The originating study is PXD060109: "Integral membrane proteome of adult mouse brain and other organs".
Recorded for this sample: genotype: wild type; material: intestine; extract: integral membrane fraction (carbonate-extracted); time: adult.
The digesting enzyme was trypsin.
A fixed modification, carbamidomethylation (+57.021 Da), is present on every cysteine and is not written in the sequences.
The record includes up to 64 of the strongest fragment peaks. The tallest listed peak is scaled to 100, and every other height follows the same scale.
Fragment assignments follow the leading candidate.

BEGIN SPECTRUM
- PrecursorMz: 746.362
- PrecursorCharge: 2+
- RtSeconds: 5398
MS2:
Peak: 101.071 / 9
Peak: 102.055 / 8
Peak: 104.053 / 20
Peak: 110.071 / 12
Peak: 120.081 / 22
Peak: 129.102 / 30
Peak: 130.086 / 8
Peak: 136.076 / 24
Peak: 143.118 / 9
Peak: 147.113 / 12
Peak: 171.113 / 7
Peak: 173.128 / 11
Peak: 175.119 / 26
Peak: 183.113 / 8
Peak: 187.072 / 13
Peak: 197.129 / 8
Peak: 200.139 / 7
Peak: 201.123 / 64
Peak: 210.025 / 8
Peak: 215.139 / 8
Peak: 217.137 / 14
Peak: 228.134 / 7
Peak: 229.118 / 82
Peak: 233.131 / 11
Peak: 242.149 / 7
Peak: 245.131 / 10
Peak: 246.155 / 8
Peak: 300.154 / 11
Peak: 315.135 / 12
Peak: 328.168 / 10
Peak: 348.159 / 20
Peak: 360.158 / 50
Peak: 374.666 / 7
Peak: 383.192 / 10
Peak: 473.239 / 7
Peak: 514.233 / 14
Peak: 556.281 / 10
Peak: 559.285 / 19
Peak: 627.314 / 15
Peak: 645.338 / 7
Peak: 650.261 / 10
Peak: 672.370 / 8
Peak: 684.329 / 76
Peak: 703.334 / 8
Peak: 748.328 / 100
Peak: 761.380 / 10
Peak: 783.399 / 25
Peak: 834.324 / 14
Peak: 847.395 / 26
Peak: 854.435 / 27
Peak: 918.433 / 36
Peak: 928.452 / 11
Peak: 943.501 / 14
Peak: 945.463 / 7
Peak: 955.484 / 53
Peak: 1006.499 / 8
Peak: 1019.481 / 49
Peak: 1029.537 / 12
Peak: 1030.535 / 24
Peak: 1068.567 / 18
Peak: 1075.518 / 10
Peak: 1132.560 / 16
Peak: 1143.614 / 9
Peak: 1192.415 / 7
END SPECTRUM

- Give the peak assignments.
  - y1 +R, 175.119
- y2 +A, 246.155
- y6, 748.328
- y6++, 374.666
- y7 +V, 847.395
- y8 +A, 918.433
- y9 +T, 1019.481
- y10 +L, 1132.560
- b2 +DI, 229.118
- b3 +M, 360.158
- b4 +L, 473.239
- y6-CH4SO, 684.329
- y7-CH4SO, 783.399
- y8-CH4SO, 854.435
- y9-CH4SO, 955.484
- y10-CH4SO, 1068.567
- b5-H2O, 556.281
- b6-H2O, 627.314
- a2, 201.123
- int. AV-CO, 143.118
- int. AV, 171.113
- int. VP, 197.129
- int. LT, 215.139
- int. IM-CO, 217.137
- int. IM, 245.131
- imm E, 102.055
- imm M, 104.053

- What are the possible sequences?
  #1 DIMLTAVPM(+15.99)EEAR [99%]

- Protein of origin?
  Cadherin-related family member 5 (Cdhr5, Q8VHF2), residues 417 to 429.

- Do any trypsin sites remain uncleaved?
  Missed cleavages: none.

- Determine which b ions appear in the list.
  b2, b3 and b4.

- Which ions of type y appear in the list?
  y1, y2, y6, y7, y8, y9 and y10.